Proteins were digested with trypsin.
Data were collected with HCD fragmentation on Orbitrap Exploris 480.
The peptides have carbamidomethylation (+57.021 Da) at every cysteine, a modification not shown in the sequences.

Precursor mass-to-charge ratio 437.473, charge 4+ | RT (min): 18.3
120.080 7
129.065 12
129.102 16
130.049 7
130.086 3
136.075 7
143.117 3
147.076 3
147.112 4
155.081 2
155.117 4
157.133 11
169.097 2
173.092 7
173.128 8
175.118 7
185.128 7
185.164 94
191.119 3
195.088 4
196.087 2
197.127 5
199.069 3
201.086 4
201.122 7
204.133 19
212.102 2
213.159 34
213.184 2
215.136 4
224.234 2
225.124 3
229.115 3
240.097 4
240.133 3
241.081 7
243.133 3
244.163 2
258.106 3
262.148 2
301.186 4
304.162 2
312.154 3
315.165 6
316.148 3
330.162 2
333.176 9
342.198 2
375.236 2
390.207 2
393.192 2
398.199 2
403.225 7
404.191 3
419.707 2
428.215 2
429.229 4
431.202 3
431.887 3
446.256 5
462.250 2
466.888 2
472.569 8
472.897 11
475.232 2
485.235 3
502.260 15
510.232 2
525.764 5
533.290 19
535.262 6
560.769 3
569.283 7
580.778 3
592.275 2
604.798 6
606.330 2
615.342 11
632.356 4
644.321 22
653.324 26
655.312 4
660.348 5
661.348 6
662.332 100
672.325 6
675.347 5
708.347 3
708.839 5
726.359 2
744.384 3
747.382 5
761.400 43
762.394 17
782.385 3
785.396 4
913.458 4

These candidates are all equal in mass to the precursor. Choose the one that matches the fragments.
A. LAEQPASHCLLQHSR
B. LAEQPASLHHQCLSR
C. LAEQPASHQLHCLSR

Answer: C

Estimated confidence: almost certain
Fragment ions: 157.13 (a2) | 175.12 (y1) | 185.13 (b2) | 262.15 (y2) | 375.24 (y3) | 525.76 (y8^2) | 535.26 (y4) | 560.77 (y9-17^2) | 569.28 (y9^2) | 604.80 (y10^2) | 644.32 (y11-18^2) | 653.32 (y11^2) | 672.33 (y5) | 708.35 (y12-18^2) | 708.84 (y12-17^2) | 785.40 (y6) | 913.46 (y7)